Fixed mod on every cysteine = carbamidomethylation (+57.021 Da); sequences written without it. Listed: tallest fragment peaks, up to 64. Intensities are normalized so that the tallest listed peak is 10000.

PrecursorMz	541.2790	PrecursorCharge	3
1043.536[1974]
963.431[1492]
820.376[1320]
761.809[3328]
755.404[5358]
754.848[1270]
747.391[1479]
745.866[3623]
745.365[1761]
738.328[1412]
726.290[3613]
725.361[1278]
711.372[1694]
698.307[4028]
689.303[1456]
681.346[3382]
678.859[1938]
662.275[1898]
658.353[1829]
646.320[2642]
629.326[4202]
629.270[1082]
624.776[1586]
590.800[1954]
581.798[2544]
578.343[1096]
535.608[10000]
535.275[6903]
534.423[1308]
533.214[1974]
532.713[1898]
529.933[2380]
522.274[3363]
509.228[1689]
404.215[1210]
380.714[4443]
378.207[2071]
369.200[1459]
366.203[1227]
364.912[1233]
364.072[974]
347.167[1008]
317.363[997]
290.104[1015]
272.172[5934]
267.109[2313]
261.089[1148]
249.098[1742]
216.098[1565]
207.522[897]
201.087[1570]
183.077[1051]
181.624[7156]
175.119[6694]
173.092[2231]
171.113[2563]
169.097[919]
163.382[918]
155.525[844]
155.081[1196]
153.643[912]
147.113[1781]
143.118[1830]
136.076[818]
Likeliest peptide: EAIQHPADDKLQEK (near certain, 99%)
Precursor mass error: +2.7 ppm | Share of listed intensity explained: 29% | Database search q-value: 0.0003 | Organism: Cricetulus griseus | Precursor neutral mass: 1620.815 Da | Residues whose order the peaks leave open: E1-A2, I3-Q4, P6-D8, D9-L11, Q12-E13
Peak assignments: y1 147.113, a2 173.092, b2-H2O 183.077, b2 201.087, y6++ 380.714, y3 404.215, y9++ 522.274, precursor-H2O+++ 535.275, precursor-NH3+++ 535.608, y10-H2O++ 581.798, y10++ 590.800, y11-NH3++ 646.320, y12++ 711.372, y9 1043.536

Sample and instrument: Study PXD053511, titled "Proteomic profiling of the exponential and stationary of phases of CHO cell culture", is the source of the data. Species: Cricetulus griseus. Conditions of this sample: strain: CHO-K1GS (non-antibody producing); material: cell pellet; medium: CD FortiCHO with 4 mM L-glutamine; treatment: cycloheximide before harvest; dose: 100 µg/ml for 5 min; time: 96 h (exponential phase). Digestion was done with trypsin. The mass spectrometer used was Orbitrap Eclipse, with HCD as the fragmentation method.